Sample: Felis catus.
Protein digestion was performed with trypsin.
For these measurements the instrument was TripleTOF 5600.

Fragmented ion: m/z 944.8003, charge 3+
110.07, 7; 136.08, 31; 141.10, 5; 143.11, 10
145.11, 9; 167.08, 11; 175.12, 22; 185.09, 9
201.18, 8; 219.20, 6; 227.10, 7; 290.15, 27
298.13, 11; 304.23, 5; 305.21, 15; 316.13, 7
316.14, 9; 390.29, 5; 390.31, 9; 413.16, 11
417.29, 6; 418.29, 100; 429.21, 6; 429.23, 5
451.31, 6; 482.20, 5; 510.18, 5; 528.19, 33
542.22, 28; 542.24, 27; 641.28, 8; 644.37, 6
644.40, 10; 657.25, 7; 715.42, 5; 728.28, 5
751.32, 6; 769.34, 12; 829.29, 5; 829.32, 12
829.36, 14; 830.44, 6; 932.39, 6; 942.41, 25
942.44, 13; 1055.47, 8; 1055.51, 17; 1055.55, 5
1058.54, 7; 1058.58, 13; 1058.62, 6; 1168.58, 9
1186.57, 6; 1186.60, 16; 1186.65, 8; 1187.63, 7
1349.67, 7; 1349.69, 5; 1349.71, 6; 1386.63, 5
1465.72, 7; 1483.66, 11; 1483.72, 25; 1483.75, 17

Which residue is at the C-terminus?
It is arginine (R).

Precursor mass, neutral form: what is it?
2831.379 Da; that is (m/z − 1.00728) times 3.

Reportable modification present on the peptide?
Yes, the peptide carries an iTRAQ 8-plex tag on the N-terminus.

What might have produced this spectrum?
1) [iTRAQ8plex]-LPEADDIQYPSMLLLTADHDDR (secure)

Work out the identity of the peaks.
immonium H	110.07
immonium Y	136.08
int(PS-H2O)	167.08
y(1)	175.12
int(PS)	185.09
int(PE)	227.10
y(2)	290.15
a(1)	390.31
b(1)	418.29
int(PEADD)	528.19
y(4)	542.24
int(PEADDI)	641.28
b(3)	644.40
y(5)	657.25
b(4)	715.42
y(6)	728.28
y(7)	829.36
b(5)	830.44
y(8)	942.44
y(9)	1055.51
b(7)	1058.58
y(10)	1168.58
b(8)	1186.65
b(9)	1349.69
y(13)-H2O	1465.72
y(13)	1483.72

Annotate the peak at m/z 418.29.
The peak at m/z 418.29 is the ion b(1), which here means the first residue (L), charge 1+.

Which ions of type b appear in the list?
b1, b3, b4, b5, b7, b8 and b9.

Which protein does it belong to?
Prolyl endopeptidase (PREP, A0ABI7VX42), residues 643 to 664.